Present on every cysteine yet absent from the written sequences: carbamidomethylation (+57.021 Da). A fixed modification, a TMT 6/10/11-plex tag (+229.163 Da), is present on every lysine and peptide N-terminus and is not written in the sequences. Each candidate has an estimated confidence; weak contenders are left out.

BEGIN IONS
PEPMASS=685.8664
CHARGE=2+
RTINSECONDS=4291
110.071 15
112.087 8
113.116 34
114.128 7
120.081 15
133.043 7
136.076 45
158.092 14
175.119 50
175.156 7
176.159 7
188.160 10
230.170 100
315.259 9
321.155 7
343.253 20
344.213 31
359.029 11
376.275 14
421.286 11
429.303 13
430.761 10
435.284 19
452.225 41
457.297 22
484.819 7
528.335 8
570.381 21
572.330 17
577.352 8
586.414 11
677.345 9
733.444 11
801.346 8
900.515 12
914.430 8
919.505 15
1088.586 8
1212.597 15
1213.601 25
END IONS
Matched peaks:
m/z 175.119: y1+
m/z 452.225: y3+
m/z 801.346: y6+
m/z 914.430: y7+
m/z 344.213: b1+
m/z 457.297: b2+
m/z 570.381: b3+
m/z 733.444: b4+
m/z 919.505: b6+
m/z 158.092: y1-NH3+
m/z 321.155: y2-NH3+
m/z 429.303: a2+
m/z 112.087: imm R-NH3
m/z 136.076: imm Y
m/z 230.170: cleaved tag
Call: NIIYADNYR
Conf.: 99%
Elemental formula: C59[13C]4H96N15[15N]O18
Calculated monoisotopic mass: 1369.7193 Da
Explained intensity: 55%

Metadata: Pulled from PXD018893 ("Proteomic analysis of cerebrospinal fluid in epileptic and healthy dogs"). The sample was obtained from Canis lupus familiaris. Sample details: material: cerebrospinal fluid. Proteins were proteolysed with trypsin. Measurements were performed with Q Exactive Plus as the instrument.